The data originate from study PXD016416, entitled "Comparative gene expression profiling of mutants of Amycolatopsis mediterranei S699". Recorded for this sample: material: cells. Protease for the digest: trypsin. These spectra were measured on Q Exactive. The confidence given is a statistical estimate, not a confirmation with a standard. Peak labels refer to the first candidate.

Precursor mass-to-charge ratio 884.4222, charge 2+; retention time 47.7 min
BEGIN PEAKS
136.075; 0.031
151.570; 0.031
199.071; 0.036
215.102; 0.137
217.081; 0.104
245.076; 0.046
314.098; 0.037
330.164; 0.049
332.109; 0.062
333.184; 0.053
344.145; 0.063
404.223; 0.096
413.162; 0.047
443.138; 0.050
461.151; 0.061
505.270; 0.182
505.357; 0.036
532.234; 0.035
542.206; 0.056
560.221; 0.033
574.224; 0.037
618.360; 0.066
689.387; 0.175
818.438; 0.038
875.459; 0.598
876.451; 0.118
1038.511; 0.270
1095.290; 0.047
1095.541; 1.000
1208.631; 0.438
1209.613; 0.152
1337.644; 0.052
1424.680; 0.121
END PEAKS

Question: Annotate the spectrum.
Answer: 136.075 (Imm-Y) | 199.071 (int ES-H2O) | 215.102 (b2) | 217.081 (int ES) | 245.076 (int DE) | 314.098 (int DES-H2O) | 330.164 (int SEL) | 332.109 (int DES) | 333.184 (y3) | 344.145 (b3) | 404.223 (y4) | 413.162 (b4-H2O) | 461.151 (int DESE) | 505.270 (y5) | 542.206 (b5-H2O) | 560.221 (b5) | 618.360 (y6) | 689.387 (y7) | 818.438 (y8) | 875.459 (y9) | 1038.511 (y10) | 1095.541 (y11) | 1208.631 (y12) | 1337.644 (y13) | 1424.680 (y14)

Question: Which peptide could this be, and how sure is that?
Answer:
#1 VDESELGYGEALTATGR	near certain, 99%

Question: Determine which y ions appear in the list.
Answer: y3, y4, y5, y6, y7, y8, y9, y10, y11, y12, y13 and y14.

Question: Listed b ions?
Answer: b2, b3 and b5.

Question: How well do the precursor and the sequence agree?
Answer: Against the calculated m/z of 884.4234, the error is -1.4 ppm.